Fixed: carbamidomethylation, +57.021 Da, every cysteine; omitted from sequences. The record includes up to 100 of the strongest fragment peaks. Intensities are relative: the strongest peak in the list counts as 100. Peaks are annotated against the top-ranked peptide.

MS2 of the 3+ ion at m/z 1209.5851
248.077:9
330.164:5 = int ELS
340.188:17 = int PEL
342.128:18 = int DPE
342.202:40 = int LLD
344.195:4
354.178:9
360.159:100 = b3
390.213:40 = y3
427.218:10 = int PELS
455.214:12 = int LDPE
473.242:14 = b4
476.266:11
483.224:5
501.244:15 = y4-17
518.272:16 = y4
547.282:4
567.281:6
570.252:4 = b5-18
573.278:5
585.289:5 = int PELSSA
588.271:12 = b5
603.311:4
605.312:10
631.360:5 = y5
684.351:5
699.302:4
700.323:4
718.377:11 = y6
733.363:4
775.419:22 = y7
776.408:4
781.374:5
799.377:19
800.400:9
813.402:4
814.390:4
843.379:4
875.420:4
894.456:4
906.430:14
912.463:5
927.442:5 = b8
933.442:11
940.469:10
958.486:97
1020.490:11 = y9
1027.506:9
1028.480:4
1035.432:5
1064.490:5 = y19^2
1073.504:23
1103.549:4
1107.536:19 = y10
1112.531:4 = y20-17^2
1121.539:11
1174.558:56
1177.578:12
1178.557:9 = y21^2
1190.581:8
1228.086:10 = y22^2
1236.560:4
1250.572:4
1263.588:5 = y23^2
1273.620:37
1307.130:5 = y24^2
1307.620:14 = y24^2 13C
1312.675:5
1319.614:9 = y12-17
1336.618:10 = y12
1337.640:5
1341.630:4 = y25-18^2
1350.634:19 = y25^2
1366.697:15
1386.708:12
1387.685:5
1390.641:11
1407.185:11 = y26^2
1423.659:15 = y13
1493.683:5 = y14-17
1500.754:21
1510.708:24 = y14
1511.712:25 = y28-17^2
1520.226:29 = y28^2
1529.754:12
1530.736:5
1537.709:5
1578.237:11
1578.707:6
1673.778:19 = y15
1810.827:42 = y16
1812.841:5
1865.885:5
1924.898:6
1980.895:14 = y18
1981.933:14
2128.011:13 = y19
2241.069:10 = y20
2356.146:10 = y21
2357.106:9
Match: DMLLDPELSSAVDIFGIHYSSTQSNMGSLQWGK
P(correct): 90%
Calculated monoisotopic mass: 3625.7069 Da
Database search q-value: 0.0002
Neutral mass: 3625.733 Da

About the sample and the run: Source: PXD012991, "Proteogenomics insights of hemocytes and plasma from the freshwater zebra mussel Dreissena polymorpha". Species: Dreissena polymorpha. enzyme=trypsin. The spectra were recorded on Q Exactive.